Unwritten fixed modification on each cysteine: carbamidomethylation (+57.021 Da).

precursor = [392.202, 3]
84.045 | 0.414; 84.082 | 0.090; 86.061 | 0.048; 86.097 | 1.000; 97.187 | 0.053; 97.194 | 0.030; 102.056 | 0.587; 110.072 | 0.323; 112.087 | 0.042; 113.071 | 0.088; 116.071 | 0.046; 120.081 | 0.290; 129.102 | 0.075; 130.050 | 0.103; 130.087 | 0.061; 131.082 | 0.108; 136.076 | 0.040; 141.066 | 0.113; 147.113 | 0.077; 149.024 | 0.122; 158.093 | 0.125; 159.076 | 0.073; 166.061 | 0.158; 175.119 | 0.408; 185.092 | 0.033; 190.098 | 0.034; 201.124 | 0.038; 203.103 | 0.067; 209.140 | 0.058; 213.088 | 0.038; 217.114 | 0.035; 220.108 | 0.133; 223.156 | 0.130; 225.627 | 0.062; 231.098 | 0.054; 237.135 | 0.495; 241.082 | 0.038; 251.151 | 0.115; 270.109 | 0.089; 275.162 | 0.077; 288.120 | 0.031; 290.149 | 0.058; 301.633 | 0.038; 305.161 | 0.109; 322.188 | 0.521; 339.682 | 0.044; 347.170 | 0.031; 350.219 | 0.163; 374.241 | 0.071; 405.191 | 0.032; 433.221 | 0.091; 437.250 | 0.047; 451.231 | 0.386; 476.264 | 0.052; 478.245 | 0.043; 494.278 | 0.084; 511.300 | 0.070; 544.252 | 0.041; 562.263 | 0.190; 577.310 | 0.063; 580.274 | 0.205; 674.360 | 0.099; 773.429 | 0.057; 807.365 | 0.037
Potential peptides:
1. VHISGTEEFR [0.99]
Chemical formula: C51H79N15O17 | Explained intensity: 77% | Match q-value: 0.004 | Protein: Putative defense protein (Q25313) | Position in protein: 65-74 | Precursor neutral mass: 1173.584 Da | Order not shown by the fragments: V1-H2
Identified fragments:
y1 175.119
y2 322.188
y3 451.231
y4 580.274
b2 237.135
b3 350.219
b4 437.250
b5 494.278
y1-NH3 158.093
y2-NH3 305.161
y3-H2O 433.221
y3-H2O²⁺ 217.114
y4-H2O 562.263
y7-H2O 807.365
b5-H2O 476.264
b6-H2O 577.310
a2 209.140
internal-GT-CO 131.082
internal-GT-H2O 141.066
internal-GT 159.076
internal-IS 201.124
internal-TE-CO 203.103
internal-TE-H2O 213.088
internal-HI-CO 223.156
internal-TE 231.098
internal-HI 251.151
internal-GTE-H2O 270.109
internal-GTE 288.120
Imm-E-H2O 84.045
Imm-L/I 86.097
Imm-E 102.056
Imm-H 110.072
Imm-R-NH3 112.087
Imm-F 120.081
Likely also present: IGTEVYHNLK, 3+, precursor 391.88. Ions: y1 147.113, y3 374.241, y4 511.300, y5 674.360, y6 773.429

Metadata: Sample details: material: dried whole insect powder. enzyme=trypsin. Run on Q Exactive HF.